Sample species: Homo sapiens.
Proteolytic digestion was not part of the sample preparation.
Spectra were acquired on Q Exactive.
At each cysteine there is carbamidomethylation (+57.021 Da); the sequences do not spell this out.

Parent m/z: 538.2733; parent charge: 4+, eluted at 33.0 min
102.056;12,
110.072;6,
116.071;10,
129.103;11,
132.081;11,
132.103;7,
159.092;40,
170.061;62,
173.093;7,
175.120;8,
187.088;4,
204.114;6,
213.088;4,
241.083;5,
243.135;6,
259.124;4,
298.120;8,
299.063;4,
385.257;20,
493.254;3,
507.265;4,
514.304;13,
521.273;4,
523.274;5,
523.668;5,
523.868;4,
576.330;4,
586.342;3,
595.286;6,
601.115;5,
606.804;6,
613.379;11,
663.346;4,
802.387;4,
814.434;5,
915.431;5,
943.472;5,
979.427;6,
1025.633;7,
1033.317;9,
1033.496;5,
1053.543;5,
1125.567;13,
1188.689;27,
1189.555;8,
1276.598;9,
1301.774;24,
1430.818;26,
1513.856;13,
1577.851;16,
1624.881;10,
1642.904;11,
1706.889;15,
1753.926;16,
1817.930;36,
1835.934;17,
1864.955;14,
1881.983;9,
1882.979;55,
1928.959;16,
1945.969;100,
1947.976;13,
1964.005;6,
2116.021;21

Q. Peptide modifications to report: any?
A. Yes, the peptide carries oxidation on M5.

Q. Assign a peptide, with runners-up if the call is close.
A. WQEEM(+15.99)ELYRQKVEPLR
Confidence: very strong

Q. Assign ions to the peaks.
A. 175.120 = y1; 385.257 = y3; 514.304 = y4; 1025.633 = y8; 1188.689 = y9; 1301.774 = y10; 1430.818 = y11; 1577.851 = y12; 1706.889 = y13; 1835.934 = y14; 1964.005 = y15; 1513.856 = y12-CH4SO; 1642.904 = y13-CH4SO; 1817.930 = y14-H2O; 298.120 = b2-NH3; 243.135 = int(EL); 576.330 = int(YRQK); 102.056 = imm E; 159.092 = imm W